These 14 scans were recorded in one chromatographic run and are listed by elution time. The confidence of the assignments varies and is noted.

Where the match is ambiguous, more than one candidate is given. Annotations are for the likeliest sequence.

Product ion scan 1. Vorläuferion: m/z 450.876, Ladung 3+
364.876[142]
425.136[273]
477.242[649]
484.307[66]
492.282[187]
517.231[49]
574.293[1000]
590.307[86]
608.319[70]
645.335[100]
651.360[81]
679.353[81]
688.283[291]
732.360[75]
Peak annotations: 477.242 (y4) | 574.293 (y5) | 645.335 (y6) | 732.360 (y7) | 608.319 (b6-H3PO4) | 688.283 (b6-H2O) | 679.353 (b7-H3PO4)
Suggested sequence: SRT[+79.9663]PPSAPSQSR [moderate, 65%]; alternatively S[+79.9663]RTPPSAPSQSR [very weak, 25%]
Source protein: Serine/arginine repetitive matrix protein 2 (SRRM2, Q9UQ35); Location: 2407-2418; Species: Homo sapiens

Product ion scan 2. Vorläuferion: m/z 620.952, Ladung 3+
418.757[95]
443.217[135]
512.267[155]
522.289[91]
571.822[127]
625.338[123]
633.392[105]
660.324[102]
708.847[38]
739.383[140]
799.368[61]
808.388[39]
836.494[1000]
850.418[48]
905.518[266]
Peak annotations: 625.338 (y5) | 739.383 (y6) | 512.267 (y9 2+) | 850.418 (y7-NH3)
Suggested sequence: AWRET[+79.9663]NVGQNTTRFT [weak, 50%]

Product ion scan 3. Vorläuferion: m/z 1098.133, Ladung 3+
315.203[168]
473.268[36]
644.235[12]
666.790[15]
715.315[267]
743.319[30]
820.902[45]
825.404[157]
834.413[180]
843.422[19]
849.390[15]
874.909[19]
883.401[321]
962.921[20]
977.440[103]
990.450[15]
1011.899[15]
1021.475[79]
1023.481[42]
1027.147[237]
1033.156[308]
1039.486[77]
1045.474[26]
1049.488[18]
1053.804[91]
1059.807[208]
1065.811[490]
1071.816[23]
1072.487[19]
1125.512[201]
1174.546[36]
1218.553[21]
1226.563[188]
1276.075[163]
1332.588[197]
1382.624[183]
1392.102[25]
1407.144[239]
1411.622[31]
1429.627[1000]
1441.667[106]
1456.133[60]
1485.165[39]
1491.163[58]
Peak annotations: 315.203 (y3) | 473.268 (y5) | 977.440 (y10) | 1332.588 (y13) | 666.790 (y13 2+) | 1429.627 (y14) | 715.315 (y14 2+) | 644.235 (b5) | 743.319 (b6) | 1411.622 (y14-H2O) | 849.390 (y18-H3PO4 2+) | 1125.512 (y23-H3PO4 2+) | 1226.563 (y25-H3PO4 2+) | 1276.075 (y26-H3PO4 2+) | 883.401 (b17-H3PO4 2+)
Suggested sequence: KS[+79.9663]SFNVSDVARPEAAGS[+79.9663]PPEEGGC[+57.0215]TEGTPAK [weak, 40%]; alternatively KSS[+79.9663]FNVSDVARPEAAGS[+79.9663]PPEEGGC[+57.0215]TEGTPAK [very weak, 35%]; alternatively KS[+79.9663]SFNVS[+79.9663]DVARPEAAGSPPEEGGC[+57.0215]TEGTPAK [very weak, 5%]; alternatively KSS[+79.9663]FNVS[+79.9663]DVARPEAAGSPPEEGGC[+57.0215]TEGTPAK [very weak, 5%]
Source protein: Rho GTPase-activating protein 45 (ARHGAP45, Q92619); Location: 576-606; Species: Homo sapiens

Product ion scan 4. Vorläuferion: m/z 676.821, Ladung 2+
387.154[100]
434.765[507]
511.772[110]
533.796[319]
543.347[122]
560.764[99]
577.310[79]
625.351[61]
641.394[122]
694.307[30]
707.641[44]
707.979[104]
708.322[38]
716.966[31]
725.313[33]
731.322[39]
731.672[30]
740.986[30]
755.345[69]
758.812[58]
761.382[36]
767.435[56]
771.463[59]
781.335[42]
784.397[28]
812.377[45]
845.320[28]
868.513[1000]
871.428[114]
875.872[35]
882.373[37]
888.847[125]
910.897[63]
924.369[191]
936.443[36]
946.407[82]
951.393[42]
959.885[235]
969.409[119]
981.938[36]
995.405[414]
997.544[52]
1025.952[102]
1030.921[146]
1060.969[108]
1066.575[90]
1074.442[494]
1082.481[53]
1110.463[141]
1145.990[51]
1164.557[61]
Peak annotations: 543.347 (y5) | 771.463 (y7) | 868.513 (y8) | 434.765 (y8 2+) | 997.544 (y9) | 1164.557 (y10) | 1066.575 (y10-H3PO4) | 533.796 (y10-H3PO4 2+) | 577.310 (y11-H3PO4 2+) | 387.154 (b4-H3PO4) | 625.351 (internal PEVSVL)
Suggested sequence: TSS[+79.9663]EPEVSVLPK [very strong, 98%]
Calculated monoisotopic mass: 1351.6272 Da; Explained intensity: 40%; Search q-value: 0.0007; Source protein: PML-RARA-regulated adapter molecule 1 (PRAM1, Q96QH2); Location: 296-307; Species: Homo sapiens

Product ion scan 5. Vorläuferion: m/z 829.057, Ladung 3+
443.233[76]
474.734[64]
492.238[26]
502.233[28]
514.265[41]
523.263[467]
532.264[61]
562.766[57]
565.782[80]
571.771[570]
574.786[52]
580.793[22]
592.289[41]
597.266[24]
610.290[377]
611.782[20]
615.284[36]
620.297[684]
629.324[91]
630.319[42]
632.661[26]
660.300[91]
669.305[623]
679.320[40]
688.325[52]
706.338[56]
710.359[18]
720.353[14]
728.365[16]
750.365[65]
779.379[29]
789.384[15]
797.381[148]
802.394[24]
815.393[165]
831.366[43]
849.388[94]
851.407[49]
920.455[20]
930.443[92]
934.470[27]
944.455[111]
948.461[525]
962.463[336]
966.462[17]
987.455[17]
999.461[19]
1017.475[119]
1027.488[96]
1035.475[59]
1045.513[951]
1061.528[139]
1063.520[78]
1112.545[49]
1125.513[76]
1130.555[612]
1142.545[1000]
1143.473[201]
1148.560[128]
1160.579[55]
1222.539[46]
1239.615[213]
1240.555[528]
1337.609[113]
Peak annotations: 1143.473 (y10) | 1240.555 (y11) | 1337.609 (y12) | 669.305 (y12 2+) | 443.233 (b4) | 728.365 (b7) | 815.393 (b8) | 962.463 (b9) | 1061.528 (b10) | 1148.560 (b11) | 592.289 (y5-H2O) | 679.320 (y6-H3PO4) | 750.365 (y7-H3PO4) | 851.407 (y8-H3PO4) | 948.461 (y9-H3PO4) | 474.734 (y9-H3PO4 2+) | 1045.513 (y10-H3PO4) | 523.263 (y10-H3PO4 2+) | 1222.539 (y11-H2O) | 611.782 (y11-H2O 2+) | 1239.615 (y12-H3PO4) | 660.300 (y12-H2O 2+) | 710.359 (b7-H2O) | 797.381 (b8-H2O) | 944.455 (b9-H2O) | 1130.555 (b11-H2O) | 934.470 (a9) | 615.284 (internal PMTPTS)
Suggested sequence: IPMTPTSSFVSPPPPTAS[+79.9663]PHSNR [moderate, 75%]; alternatively IPMTPTSSFVSPPPPTASPHS[+79.9663]NR [very weak, 20%]
Source protein: Interferon regulatory factor 2-binding protein 2 (IRF2BP2, Q7Z5L9); Location: 389-411; Species: Homo sapiens

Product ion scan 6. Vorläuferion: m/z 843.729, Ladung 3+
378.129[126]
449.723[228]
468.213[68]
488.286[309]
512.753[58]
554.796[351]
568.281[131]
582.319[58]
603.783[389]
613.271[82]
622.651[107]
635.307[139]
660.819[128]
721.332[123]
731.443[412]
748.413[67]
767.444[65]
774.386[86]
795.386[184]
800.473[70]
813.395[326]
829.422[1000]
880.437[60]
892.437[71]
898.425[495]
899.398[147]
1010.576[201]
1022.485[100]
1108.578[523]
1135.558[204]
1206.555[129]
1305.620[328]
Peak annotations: 635.307 (y5) | 829.422 (y7) | 1206.555 (y10) | 603.783 (y10 2+) | 813.395 (b8) | 1135.558 (b11) | 568.281 (b11 2+) | 899.398 (b17 2+) | 731.443 (y7-H3PO4) | 449.723 (y8-H3PO4 2+) | 1108.578 (y10-H3PO4) | 554.796 (y10-H3PO4 2+) | 795.386 (b8-H2O) | 892.437 (b9-H2O) | 1305.620 (b13-H2O) | 613.271 (internal PFHGSS)
Suggested sequence: LSPFHGSSPPQSTPLS[+79.9663]PPPLT[+79.9663]PK [strong, 90%]
Calculated monoisotopic mass: 2528.1754 Da; Explained intensity: 69%; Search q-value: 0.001; Source protein: Dedicator of cytokinesis protein 5 (DOCK5, Q9H7D0); Location: 1774-1796; Species: Homo sapiens

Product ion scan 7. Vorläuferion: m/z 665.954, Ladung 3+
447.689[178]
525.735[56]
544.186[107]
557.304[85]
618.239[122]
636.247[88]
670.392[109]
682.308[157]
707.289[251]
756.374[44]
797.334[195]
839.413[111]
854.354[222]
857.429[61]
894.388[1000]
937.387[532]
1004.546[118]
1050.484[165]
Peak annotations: 682.308 (y6) | 797.334 (y7) | 894.388 (y8) | 447.689 (y8 2+) | 636.247 (b6) | 707.289 (b7) | 854.354 (b8) | 618.239 (b6-H2O) | 756.374 (b8-H3PO4) | 857.429 (b9-H3PO4) | 937.387 (b9-H2O) | 544.186 (internal PDTDD)
Suggested sequence: RGS[+79.9663]PSAAFTFPDTDDFGK [moderate, 80%]; alternatively RGSPS[+79.9663]AAFTFPDTDDFGK [very weak, 10%]
Source protein: Tetratricopeptide repeat protein 7A (TTC7A, Q9ULT0); Location: 49-66; Species: Homo sapiens

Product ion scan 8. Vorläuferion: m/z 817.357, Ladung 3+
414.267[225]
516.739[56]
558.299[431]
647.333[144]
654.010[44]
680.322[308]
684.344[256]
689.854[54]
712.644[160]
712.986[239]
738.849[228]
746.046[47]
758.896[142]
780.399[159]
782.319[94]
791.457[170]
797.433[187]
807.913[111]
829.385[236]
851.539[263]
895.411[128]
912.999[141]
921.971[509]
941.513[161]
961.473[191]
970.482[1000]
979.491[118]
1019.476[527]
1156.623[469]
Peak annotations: 558.299 (y5) | 782.319 (y7) | 895.411 (y8) | 516.739 (y9 2+) | 712.644 (y19 3+) | 684.344 (y7-H3PO4) | 797.433 (y8-H3PO4) | 829.385 (y16-H3PO4 2+) | 1019.476 (y19-H3PO4 2+)
Suggested sequence: QDAPPWGS[+79.9663]GVELTHLGS[+79.9663]PSAQR [moderate, 70%]; alternatively QDAPPWGSGVELT[+79.9663]HLGS[+79.9663]PSAQR [very weak, 20%]
Source protein: PH and SEC7 domain-containing protein 4 (PSD4, Q8NDX1); Location: 102-123; Species: Homo sapiens

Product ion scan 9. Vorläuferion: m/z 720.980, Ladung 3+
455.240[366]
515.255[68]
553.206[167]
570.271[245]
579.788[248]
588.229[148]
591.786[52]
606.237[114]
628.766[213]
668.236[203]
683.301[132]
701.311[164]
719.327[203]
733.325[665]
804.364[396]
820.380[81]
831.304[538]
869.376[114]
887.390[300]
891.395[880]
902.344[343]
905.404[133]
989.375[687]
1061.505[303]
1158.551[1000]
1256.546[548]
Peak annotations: 553.206 (y4) | 668.236 (y5) | 831.304 (y6) | 902.344 (y7) | 989.375 (y8) | 1256.546 (y11) | 628.766 (y11 2+) | 606.237 (b7) | 719.327 (b8) | 905.404 (b9) | 455.240 (y4-H3PO4) | 570.271 (y5-H3PO4) | 733.325 (y6-H3PO4) | 804.364 (y7-H3PO4) | 891.395 (y8-H3PO4) | 1061.505 (y10-H3PO4) | 1158.551 (y11-H3PO4) | 579.788 (y11-H3PO4 2+) | 588.229 (b7-H2O) | 701.311 (b8-H2O) | 887.390 (b9-H2O)
Suggested sequence: SSATSGDIWPGLSAYDNS[+79.9663]PR [strong, 90%]
Calculated monoisotopic mass: 2159.9161 Da; Explained intensity: 95%; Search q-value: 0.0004; Source protein: Bcl-2-associated transcription factor 1 (BCLAF1, Q9NYF8); Location: 205-224; Species: Homo sapiens

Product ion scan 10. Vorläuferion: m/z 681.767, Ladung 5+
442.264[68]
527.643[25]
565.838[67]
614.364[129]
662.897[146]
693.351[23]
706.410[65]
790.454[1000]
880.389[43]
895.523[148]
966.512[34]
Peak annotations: 565.838 (y10 2+) | 614.364 (y11 2+) | 662.897 (y12 2+) | 442.264 (y12 3+) | 706.410 (y13 2+) | 790.454 (y15 2+) | 895.523 (y17 2+) | 966.512 (b9)
Suggested sequence: ILEGPQQSLSGS[+79.9663]PLQPIPASPPPQIPPGLRPR [weak, 40%]; alternatively ILEGPQQSLS[+79.9663]GSPLQPIPASPPPQIPPGLRPR [very weak, 10%]; alternatively ILEGPQQS[+79.9663]LSGSPLQPIPASPPPQIPPGLRPR [very weak, 10%]

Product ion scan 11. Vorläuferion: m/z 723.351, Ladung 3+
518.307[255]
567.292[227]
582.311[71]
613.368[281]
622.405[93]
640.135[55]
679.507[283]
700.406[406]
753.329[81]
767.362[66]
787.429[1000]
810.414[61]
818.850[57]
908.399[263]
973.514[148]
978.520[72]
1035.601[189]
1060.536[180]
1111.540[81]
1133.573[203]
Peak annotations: 613.368 (y5) | 700.406 (y6) | 787.429 (y7) | 973.514 (y8) | 1060.536 (y9) | 810.414 (y14 2+) | 908.399 (b8) | 582.311 (b6-H3PO4)
Suggested sequence: KS[+79.9663]PVGMLDLSSWSSPEVLR [strong, 90%]
Calculated monoisotopic mass: 2167.0385 Da; Explained intensity: 59%; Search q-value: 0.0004; Source protein: Pericentrin (PCNT, O95613); Location: 2213-2231; Species: Homo sapiens

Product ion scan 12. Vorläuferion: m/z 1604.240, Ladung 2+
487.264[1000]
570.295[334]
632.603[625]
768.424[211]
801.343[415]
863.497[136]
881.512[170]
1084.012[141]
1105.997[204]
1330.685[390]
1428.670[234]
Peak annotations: 487.264 (y5) | 1428.670 (y14) | 768.424 (b8) | 881.512 (b9) | 570.295 (y6-H3PO4) | 1330.685 (y14-H3PO4) | 863.497 (b9-H2O)
Suggested sequence: VVLGDGVQLPPGDYSTT[+79.9663]PGGTLFSTT[+79.9663]PGGTR [very weak, 20%]; alternatively VVLGDGVQLPPGDYS[+79.9663]TTPGGTLFSTT[+79.9663]PGGTR [very weak, 15%]; alternatively VVLGDGVQLPPGDYSTT[+79.9663]PGGTLFS[+79.9663]TTPGGTR [very weak, 5%]

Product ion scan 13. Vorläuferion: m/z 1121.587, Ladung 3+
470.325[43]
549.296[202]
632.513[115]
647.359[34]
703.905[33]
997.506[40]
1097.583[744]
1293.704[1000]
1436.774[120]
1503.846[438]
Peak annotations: 470.325 (y4) | 1097.583 (y10) | 549.296 (y10 2+) | 1293.704 (y12) | 647.359 (y12 2+) | 703.905 (y13 2+) | 1503.846 (y14) | 997.506 (b9) | 1436.774 (b13-H3PO4)
Suggested sequence: STEPELIQVKS[+79.9663]ELPLDPLPVPTEEGNPLLK [very weak, 35%]; alternatively S[+79.9663]TEPELIQVKSELPLDPLPVPTEEGNPLLK [very weak, 15%]; alternatively ST[+79.9663]EPELIQVKSELPLDPLPVPTEEGNPLLK [very weak, 10%]

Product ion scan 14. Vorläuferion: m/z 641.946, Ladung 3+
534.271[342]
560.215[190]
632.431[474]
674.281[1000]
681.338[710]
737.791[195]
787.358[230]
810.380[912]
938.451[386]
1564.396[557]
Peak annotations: 534.271 (y4) | 681.338 (y5) | 810.380 (y6) | 938.451 (y7) | 674.281 (b7-H3PO4) | 787.358 (b8-H3PO4)
Suggested sequence: MLS[+79.9663]SSDAITQEFMDLR [very weak, 30%]; alternatively MLSS[+79.9663]SDAITQEFMDLR [very weak, 30%]; alternatively MLSSS[+79.9663]DAITQEFMDLR [very weak, 30%]
Source protein: Microtubule-actin cross-linking factor 1, isoforms 1/2/3/4/5 (MACF1, Q9UPN3); Location: 1374-1389; Species: Homo sapiens

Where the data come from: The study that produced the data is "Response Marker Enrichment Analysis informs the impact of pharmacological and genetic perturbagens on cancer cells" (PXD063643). Species: Homo sapiens. This study builds and validates an enrichment method, Response Marker Enrichment Analysis, for inferring the effects of drugs on cancer cells from proteomics data. In this phosphoproteomics set, three acute myeloid leukaemia cell lines (P31/FUJ, MV4-11, HL-60) were treated with cytarabine for 2, 6 or 24 hours or left as controls, in triplicate, to build compound activity marker signatures. Recorded for this sample: strain: MV4-11; material: acute myeloid leukaemia cell line cells; health: acute myeloid leukaemia; treatment: cytarabine; dose: 2 µM; time: 2 h; extract: phosphopeptide enrichment (TiO2). Proteins were cut into peptides with trypsin. Which instrument? Q Exactive.